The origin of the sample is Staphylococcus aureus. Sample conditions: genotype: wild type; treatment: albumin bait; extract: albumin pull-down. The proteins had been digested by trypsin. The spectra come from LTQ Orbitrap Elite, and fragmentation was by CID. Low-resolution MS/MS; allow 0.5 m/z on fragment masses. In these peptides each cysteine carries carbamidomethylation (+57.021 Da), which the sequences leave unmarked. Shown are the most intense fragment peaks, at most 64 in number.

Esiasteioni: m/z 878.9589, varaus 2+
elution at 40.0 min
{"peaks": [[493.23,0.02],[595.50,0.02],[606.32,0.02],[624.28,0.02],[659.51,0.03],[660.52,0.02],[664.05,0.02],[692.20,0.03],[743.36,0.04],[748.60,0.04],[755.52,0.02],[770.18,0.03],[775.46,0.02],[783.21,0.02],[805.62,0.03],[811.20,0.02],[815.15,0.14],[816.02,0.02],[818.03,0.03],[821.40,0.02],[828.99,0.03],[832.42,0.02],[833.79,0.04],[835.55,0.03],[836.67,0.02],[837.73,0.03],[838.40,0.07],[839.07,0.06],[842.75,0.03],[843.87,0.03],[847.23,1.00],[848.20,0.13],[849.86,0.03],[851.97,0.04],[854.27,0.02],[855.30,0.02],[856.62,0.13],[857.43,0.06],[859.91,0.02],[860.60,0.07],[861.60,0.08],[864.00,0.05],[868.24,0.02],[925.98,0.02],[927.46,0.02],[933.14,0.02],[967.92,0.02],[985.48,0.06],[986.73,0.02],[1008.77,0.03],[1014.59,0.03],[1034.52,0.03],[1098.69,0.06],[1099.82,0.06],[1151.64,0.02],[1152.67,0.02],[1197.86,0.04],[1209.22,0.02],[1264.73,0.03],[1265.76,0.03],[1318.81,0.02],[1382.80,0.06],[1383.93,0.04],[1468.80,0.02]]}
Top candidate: M[Oxidation]NIGQVLELHLGM[Oxidation]AAK (99%)
Modified residues: oxidation on M1 and oxidation on M13; Calculated monoisotopic mass: 1755.9012 Da; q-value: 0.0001; Source protein: DNA-directed RNA polymerase subunit beta (rpoB, Q932F8); Protein positions: 966-981; Observed mass: 1755.903 Da; Order not shown by the fragments: G4-Q5, G12-M13, A14-K16
Labelled peaks:
  856.62 y8
  1098.69 y10
  857.43 y8 iso1
  1099.82 y10 iso1
  1382.80 y13
  985.48 y9
  1197.86 y11
  1383.93 y13 iso1
  743.36 y7
  748.60 y14++
  1264.73 b11
  659.51 b6
  805.62 y15++
  1265.76 b11 iso1
  1014.59 b9
  1151.64 b10
  755.52 b7-NH3
  1468.80 b13